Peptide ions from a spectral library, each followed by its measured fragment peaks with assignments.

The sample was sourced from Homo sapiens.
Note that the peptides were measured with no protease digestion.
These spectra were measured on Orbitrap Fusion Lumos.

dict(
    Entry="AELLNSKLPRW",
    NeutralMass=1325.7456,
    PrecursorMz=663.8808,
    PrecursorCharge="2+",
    msms=[(120.081, 1), (129.102, 4), (136.076, 2), (173.092, 1, "a(2)"), (201.087, 6, "b(2)"), (314.170, 9, "b(3)"), (427.254, 1, "b(4)"), (458.250, 8, "y(3)"), (570.839, 4), (571.335, 6, "y(4)"), (699.430, 4, "y(5)"), (786.461, 8, "y(6)"), (816.876, 2), (851.493, 2, "b(8)-H2O"), (869.507, 4, "b(8)"), (880.905, 1), (883.479, 3, "y(7)-NH3"), (900.503, 21, "y(7)"), (996.565, 2, "y(8)-NH3"), (1013.589, 12, "y(8)"), (1014.579, 3), (1122.661, 2, "b(10)"), (1126.674, 17, "y(9)"), (1246.708, 2), (1255.708, 2, "y(10)"), (1264.630, 2), (1308.722, 6), (1326.750, 100, "p")]
)
Reliability: 99%

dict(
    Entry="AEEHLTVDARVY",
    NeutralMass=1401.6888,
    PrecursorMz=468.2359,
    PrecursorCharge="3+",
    msms=[(129.102, 11), (136.076, 7, "Imm-Y"), (173.092, 9, "a(2)"), (201.087, 4, "b(2)"), (215.139, 5), (267.108, 5), (418.266, 4), (508.287, 27, "y(4)"), (561.324, 5), (565.333, 11), (580.272, 5, "b(5)"), (617.350, 6), (623.314, 45, "y(5)"), (653.322, 5, "a(6)"), (663.308, 11, "b(6)-H2O"), (674.405, 4), (681.319, 14, "b(6)"), (693.428, 18), (716.417, 7), (722.382, 10, "y(6)"), (771.459, 25), (804.453, 8), (806.511, 6), (823.429, 17, "y(7)"), (827.445, 4), (838.487, 5), (899.534, 6), (917.543, 100), (935.548, 26), (936.514, 12, "y(8)"), (960.488, 24), (1073.572, 17, "y(9)"), (1122.553, 4, "b(10)"), (1144.608, 14), (1184.602, 5, "y(10)-H2O"), (1197.616, 7), (1202.610, 4, "y(10)"), (1313.648, 10, "y(11)-H2O"), (1331.659, 8, "y(11)"), (1383.695, 23)]
)
Reliability: 99%

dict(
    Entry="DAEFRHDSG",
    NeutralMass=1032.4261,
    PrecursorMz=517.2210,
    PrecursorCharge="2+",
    msms=[(102.055, 3, "Imm-E"), (149.032, 2), (149.052, 7), (159.076, 33, "a(2)"), (162.052, 2), (163.071, 3, "y(2)"), (178.145, 5), (187.071, 23, "b(2)"), (203.066, 4, "int. DS"), (257.350, 2), (263.968, 2), (265.770, 2), (316.114, 6, "b(3)"), (319.047, 2), (359.667, 4, "y(6)^2+"), (364.678, 4), (399.587, 3), (400.195, 6), (400.287, 3), (412.445, 3), (436.687, 3), (441.695, 4), (460.209, 3), (479.704, 5, "b(8)^2+"), (529.613, 4), (556.263, 4, "int. FRHD"), (571.258, 12, "y(5)"), (619.282, 14, "b(5)"), (685.304, 12), (701.308, 4), (718.327, 45, "y(6)"), (756.341, 17, "b(6)"), (797.040, 4), (829.355, 13, "y(7)-H2O"), (847.368, 73, "y(7)"), (871.367, 31, "b(7)"), (882.586, 5), (918.406, 33, "y(8)"), (1015.422, 29), (1033.430, 100, "p")]
)
Reliability: 99%